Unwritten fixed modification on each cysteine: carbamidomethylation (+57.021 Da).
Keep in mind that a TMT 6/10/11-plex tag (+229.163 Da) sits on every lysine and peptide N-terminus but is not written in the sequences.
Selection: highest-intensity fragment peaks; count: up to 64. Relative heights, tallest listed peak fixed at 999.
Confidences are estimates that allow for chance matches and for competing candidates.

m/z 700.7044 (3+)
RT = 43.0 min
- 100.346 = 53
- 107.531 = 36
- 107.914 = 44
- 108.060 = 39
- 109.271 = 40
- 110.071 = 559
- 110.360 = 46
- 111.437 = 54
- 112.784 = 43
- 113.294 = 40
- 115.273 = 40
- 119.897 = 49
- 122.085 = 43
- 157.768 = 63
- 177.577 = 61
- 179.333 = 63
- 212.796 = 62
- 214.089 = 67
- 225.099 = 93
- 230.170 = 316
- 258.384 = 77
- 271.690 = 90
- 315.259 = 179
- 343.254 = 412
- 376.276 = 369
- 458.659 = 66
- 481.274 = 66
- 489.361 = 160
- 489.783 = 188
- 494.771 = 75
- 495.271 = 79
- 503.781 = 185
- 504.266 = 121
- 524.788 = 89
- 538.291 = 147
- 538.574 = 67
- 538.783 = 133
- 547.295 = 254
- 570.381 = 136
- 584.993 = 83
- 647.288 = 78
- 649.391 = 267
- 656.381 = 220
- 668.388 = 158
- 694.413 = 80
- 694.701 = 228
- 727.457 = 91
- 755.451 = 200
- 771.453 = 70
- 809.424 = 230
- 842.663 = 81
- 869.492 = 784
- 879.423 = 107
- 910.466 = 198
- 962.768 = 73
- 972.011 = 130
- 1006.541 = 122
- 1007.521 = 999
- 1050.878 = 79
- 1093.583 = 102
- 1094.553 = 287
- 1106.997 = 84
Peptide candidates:
1. IPESVNHSPTCCLK	99%
Modifications: only the fixed ones
Calculated mass: 2099.0909 Da
Bond coverage: 11 of 13
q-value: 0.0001
Species: Felis catus
Neutral mass: 2099.091 Da
Annotated peaks:
1007.521,y6
869.492,b6
110.071,imm(H)
343.254,b1
376.276,y1
230.170,intact tag
1094.553,y7
649.391,y3
547.295,b8^2
809.424,y4
694.701,precursor-H2O^3
656.381,b4
755.451,b5
910.466,y5
503.781,b7^2
315.259,a1
489.361,y2
538.291,b8-H2O^2
538.783,b8-NH3^2
1006.541,b7
504.266,y6^2
879.423,y13^2
1093.583,b8
225.099,HS internal
727.457,a5
495.271,b7-NH3^2
494.771,b7-H2O^2

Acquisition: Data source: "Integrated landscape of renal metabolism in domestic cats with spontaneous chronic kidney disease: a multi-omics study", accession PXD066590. Sample source (organism): Felis catus. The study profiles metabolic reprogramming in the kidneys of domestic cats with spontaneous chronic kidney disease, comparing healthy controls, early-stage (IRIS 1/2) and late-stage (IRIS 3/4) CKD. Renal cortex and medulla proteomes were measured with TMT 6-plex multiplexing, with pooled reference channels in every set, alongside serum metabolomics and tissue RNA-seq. Sample details: material: kidney medulla. Digestion of the proteins employed trypsin. Data acquired on Orbitrap Fusion Lumos.